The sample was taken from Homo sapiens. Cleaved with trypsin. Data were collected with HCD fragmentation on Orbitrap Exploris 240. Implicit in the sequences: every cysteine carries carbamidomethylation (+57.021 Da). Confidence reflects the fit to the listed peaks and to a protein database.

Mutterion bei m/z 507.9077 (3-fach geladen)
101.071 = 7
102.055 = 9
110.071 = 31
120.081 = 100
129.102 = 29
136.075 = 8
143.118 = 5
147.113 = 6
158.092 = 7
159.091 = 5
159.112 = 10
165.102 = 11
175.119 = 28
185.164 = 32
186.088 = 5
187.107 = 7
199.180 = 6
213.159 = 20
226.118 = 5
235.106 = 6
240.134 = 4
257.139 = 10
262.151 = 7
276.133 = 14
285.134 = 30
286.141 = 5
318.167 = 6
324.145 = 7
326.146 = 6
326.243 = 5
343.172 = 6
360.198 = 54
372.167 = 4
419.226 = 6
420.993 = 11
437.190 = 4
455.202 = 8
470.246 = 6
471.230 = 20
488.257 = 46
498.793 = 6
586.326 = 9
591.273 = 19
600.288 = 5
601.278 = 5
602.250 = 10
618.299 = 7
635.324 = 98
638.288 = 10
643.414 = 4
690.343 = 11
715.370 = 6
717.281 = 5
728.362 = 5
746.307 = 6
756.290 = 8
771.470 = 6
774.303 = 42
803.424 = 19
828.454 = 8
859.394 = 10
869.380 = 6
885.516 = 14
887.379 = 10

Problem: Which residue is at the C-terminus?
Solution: Arginine, symbol R.

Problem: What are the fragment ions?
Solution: 175.119 (y1 +R), 360.198 (y3 +GQ), 488.257 (y4 +Q), 635.324 (y5 +F), 318.167 (y5++), 285.134 (b2 +HF), 372.167 (b3 +S), 602.250 (b5 +TE), 717.281 (b6 +D), 774.303 (b7 +G), 887.379 (b8 +I), 158.092 (y1-NH3), 343.172 (y3-NH3), 470.246 (y4-H2O), 471.230 (y4-NH3), 618.299 (y5-NH3), 455.202 (b4-H2O), 756.290 (b7-H2O), 869.380 (b8-H2O), 257.139 (a2), 746.307 (a7), 859.394 (a8), 186.088 (internal-QG), 235.106 (internal-FS), 276.133 (internal-FQ), 286.141 (internal-DGI), 101.071 (imm(Q)), 102.055 (imm(E)), 110.071 (imm(H)), 120.081 (imm(F))

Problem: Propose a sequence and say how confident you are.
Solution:
1. HFSTEDGIFQGQR	very strong, 99%